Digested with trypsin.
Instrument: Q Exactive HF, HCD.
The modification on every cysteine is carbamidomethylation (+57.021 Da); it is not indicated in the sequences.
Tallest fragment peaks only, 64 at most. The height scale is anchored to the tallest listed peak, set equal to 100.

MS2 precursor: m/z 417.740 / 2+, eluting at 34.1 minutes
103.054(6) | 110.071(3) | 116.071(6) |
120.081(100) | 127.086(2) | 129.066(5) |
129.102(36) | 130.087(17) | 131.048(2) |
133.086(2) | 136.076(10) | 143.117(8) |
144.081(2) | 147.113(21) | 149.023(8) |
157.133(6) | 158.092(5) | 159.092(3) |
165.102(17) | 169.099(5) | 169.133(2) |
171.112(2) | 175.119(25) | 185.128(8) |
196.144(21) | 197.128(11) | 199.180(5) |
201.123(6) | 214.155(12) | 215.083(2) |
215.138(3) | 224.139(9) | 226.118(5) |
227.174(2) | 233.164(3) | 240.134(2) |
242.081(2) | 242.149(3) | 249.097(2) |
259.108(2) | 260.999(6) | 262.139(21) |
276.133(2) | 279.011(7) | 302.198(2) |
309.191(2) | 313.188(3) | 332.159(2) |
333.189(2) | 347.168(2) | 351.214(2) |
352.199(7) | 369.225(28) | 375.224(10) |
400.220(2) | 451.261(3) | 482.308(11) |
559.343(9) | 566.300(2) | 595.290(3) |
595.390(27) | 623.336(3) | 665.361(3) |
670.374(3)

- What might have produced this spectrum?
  {"FQALLDK": 0.95}

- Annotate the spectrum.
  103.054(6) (?) | 110.071(3) (?) | 116.071(6) (?) |
120.081(100) (F immonium) | 127.086(2) (?) | 129.066(5) (?) |
129.102(36) (y1-H2O) | 130.087(17) (y1-NH3) | 131.048(2) (?) |
133.086(2) (?) | 136.076(10) (?) | 143.117(8) (?) |
144.081(2) (?) | 147.113(21) (y1) | 149.023(8) (?) |
157.133(6) (?) | 158.092(5) (?) | 159.092(3) (?) |
165.102(17) (?) | 169.099(5) (?) | 169.133(2) (?) |
171.112(2) (?) | 175.119(25) (?) | 185.128(8) (?) |
196.144(21) (?) | 197.128(11) (?) | 199.180(5) (?) |
201.123(6) (?) | 214.155(12) (?) | 215.083(2) (?) |
215.138(3) (?) | 224.139(9) (?) | 226.118(5) (?) |
227.174(2) (?) | 233.164(3) (?) | 240.134(2) (?) |
242.081(2) (?) | 242.149(3) (?) | 249.097(2) (?) |
259.108(2) (b2-NH3) | 260.999(6) (?) | 262.139(21) (y2) |
276.133(2) (b2) | 279.011(7) (?) | 302.198(2) (?) |
309.191(2) (?) | 313.188(3) (QAL internal) | 332.159(2) (?) |
333.189(2) (?) | 347.168(2) (b3) | 351.214(2) (?) |
352.199(7) (?) | 369.225(28) (?) | 375.224(10) (y3) |
400.220(2) (?) | 451.261(3) (?) | 482.308(11) (?) |
559.343(9) (y5) | 566.300(2) (?) | 595.290(3) (?) |
595.390(27) (?) | 623.336(3) (?) | 665.361(3) (?) |
670.374(3) (y6-NH3)

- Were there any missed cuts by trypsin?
  No missed sites.

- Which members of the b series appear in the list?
  b2 and b3.

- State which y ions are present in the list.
  y1, y2, y3 and y5.

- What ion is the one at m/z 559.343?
  The ion at m/z 559.343 is y5, corresponding to the last 5 residues (ALLDK), charge 1+.